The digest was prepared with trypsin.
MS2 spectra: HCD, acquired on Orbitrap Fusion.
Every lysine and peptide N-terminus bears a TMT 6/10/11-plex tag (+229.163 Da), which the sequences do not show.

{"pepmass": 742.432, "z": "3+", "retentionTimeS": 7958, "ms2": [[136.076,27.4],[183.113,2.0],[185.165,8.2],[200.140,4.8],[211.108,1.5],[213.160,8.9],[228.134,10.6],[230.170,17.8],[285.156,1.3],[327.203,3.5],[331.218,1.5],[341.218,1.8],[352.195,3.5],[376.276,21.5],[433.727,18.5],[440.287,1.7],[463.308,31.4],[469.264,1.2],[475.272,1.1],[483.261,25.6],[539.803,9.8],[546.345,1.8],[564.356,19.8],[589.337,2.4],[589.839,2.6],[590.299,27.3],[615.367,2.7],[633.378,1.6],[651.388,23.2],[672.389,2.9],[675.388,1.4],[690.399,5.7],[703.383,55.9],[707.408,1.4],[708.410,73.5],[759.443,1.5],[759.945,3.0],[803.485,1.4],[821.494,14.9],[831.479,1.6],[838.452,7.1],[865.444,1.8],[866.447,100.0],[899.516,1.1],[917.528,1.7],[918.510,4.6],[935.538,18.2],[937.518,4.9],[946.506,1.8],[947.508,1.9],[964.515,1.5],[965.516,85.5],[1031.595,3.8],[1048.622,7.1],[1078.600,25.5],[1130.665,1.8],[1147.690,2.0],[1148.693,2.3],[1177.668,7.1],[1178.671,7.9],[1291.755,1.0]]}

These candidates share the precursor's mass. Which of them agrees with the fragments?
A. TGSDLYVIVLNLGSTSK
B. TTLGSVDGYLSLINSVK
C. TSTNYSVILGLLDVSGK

Which one? A, TGSDLYVIVLNLGSTSK. The b and y ions that match come to 17 for A, 3 for B and 2 for C.

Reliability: 99%
Assigned peaks: 136.08 = immonium Y | 185.17 = internal VI-28 | 200.14 = internal LN-28 | 213.16 = internal VI | 228.13 = internal LN | 230.17 = intact tag | 285.16 = internal NLG | 327.20 = internal VLN | 331.22 = b_1 | 341.22 = internal LNL | 376.28 = y_1 | 440.29 = internal IVLN | 463.31 = y_2 | 475.27 = b_3 | 546.35 = y_3-18 | 564.36 = y_3 | 590.30 = b_4 | 633.38 = y_4-18 | 651.39 = y_4 | 675.39 = a_5 | 690.40 = y_5-18 | 703.38 = b_5 | 708.41 = y_5 | 803.49 = y_6-18 | 821.49 = y_6 | 838.45 = a_6 | 866.45 = b_6 | 917.53 = y_7-18 | 918.51 = y_7-17 | 935.54 = y_7 | 937.52 = a_7 | 947.51 = b_7-18 | 965.52 = b_7 | 1031.60 = y_8-17 | 1048.62 = y_8 | 1078.60 = b_8 | 1130.67 = y_9-17 | 1147.69 = y_9 | 1148.69 = y_9 M+1 | 1177.67 = b_9 | 1178.67 = b_9 M+1